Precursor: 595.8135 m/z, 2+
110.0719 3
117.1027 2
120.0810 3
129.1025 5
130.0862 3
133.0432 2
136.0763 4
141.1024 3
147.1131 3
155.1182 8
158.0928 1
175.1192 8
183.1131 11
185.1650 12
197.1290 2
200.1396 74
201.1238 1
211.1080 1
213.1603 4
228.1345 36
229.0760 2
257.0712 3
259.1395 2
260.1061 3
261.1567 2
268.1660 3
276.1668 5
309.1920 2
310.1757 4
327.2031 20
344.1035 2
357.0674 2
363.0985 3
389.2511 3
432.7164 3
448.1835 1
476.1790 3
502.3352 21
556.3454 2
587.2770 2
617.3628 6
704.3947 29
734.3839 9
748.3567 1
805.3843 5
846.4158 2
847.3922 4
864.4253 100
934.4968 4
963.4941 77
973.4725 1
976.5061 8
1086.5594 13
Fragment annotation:
175.1192  y1
276.1668  y2
389.2511  y3
502.3352  y4
617.3628  y5
704.3947  y6
864.4253  y7
432.7164  y7^2+
963.4941  y8
228.1345  b2
327.2031  b3
158.0928  y1-NH3
259.1395  y2-NH3
846.4158  y7-H2O
847.3922  y7-NH3
211.1080  b2-NH3
309.1920  b3-H2O
310.1757  b3-NH3
200.1396  a2
185.1650  int LV-CO
213.1603  int LV
260.1061  int VC(cam)
363.0985  int C(cam)SD
476.1790  int C(cam)SDL
133.0432  immonium C(cam)
Best match: NLVC(cam)SDLITR (99%)
Elemental formula: C49H87N15O17S
Calculated monoisotopic mass: 1189.6125 Da
Bond coverage: 8 of 9
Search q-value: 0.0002
Protein match: Probable eukaryotic initiation factor 4A (Tb10.70.3290, Q38BK1)
Taxon: Trypanosoma brucei

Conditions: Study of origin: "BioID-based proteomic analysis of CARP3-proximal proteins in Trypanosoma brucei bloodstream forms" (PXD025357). The biological material was derived from Trypanosoma brucei. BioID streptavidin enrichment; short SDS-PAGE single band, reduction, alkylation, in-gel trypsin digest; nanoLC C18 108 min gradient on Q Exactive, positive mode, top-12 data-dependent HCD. The protease used was trypsin. MS/MS acquired on Q Exactive. Fragment m/z values are singly charged equivalents where a charge could be assigned, and as recorded otherwise.